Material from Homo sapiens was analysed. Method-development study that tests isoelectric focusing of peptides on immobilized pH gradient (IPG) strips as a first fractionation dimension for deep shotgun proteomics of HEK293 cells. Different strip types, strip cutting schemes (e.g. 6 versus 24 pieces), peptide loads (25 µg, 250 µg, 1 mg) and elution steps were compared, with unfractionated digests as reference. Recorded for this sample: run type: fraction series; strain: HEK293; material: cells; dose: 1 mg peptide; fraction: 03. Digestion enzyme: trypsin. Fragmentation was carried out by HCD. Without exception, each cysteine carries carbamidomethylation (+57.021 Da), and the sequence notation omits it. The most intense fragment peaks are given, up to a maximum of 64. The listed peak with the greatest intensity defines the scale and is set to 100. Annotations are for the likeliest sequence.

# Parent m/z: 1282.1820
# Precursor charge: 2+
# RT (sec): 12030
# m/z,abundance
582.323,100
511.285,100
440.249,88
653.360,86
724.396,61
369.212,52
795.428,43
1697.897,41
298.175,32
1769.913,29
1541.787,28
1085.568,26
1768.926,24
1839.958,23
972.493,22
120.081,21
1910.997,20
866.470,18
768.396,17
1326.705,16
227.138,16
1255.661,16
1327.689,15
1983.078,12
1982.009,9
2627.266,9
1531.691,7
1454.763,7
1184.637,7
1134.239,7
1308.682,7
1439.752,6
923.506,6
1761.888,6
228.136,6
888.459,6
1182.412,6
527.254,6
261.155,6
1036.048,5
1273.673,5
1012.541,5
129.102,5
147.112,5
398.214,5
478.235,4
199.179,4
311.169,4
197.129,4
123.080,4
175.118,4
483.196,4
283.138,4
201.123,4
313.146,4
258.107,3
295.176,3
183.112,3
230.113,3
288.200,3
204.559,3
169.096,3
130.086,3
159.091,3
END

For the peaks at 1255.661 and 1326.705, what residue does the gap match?
gap=71.044; residue=alanine (A); residue mass=71.037

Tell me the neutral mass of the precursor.
It comes to 2562.349 Da, via (m/z − 1.00728) × 2.

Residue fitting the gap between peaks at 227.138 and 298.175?
Between the peaks lies a gap of 71.037, matching alanine (A), for which the residue mass is 71.037.

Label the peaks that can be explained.
imm. F: 120.081
y1-H2O+: 129.102
y1-NH3+: 130.086
y1+: 147.112
b2+: 227.138
int AGV: 228.136
int QE-CO: 230.113
int QE: 258.107
y3+: 261.155
b3+: 298.175
b4+: 369.212
y4+: 398.214
b5+: 440.249
b6+: 511.285
y5+: 527.254
b7+: 582.323
b8+: 653.360
b9+: 724.396
y7+: 768.396
b10+: 795.428
b11+: 866.470
y9+: 972.493
y10+: 1085.568
y11+: 1184.637
y12+: 1255.661
p-NH3++: 1273.673
b16+: 1308.682
y13+: 1326.705
y14+: 1454.763
y15+: 1541.787
y17+: 1697.897
y18+: 1768.926
y19+: 1839.958
y20+: 1910.997

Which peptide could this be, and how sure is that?
(+42.01)-ALAAAAAAAAAGVSQAAVLGFLQEHGGK
Reliability: 0.99
Other contenders: none

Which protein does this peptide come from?
Ankyrin repeat domain-containing protein SOWAHA (SOWAHA, Q2M3V2), residues 2 to 29.

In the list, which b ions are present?
b2, b3, b4, b5, b6, b7, b8, b9, b10, b11 and b16.